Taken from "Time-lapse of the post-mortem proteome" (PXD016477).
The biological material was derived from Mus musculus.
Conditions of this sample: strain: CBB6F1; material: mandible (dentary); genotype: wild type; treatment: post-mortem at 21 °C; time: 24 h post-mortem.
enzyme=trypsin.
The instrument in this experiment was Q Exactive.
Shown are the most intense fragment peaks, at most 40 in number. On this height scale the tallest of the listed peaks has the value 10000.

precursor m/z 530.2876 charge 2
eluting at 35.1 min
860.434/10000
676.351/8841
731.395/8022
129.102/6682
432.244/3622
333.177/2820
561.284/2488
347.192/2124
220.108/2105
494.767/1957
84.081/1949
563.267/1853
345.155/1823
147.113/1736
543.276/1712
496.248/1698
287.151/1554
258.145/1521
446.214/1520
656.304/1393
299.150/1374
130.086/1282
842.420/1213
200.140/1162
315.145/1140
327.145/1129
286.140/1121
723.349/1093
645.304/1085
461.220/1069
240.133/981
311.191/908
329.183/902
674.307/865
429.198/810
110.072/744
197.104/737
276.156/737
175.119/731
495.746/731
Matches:
- AKEGIEVGEK, 0.99
Mods: none
Formula: C45H78N12O17
Error: -0.1 ppm
Explained intensity: 58%
Bonds covered: 8 of 9
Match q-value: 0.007
Protein match: Periaxin (Prx, O55103)
Position in protein: 1250-1259
Fragment matches: 147.113 [y1], 276.156 [y2], 333.177 [y3], 432.244 [y4], 561.284 [y5], 731.395 [y7], 860.434 [y8], 494.767 [y9^2], 200.140 [b2], 329.183 [b3], 129.102 [y1-H2O], 130.086 [y1-NH3], 258.145 [y2-H2O], 543.276 [y5-H2O], 842.420 [y8-H2O], 286.140 [EVG internal], 429.198 [EGIE internal], 84.081 [Imm-K-NH3]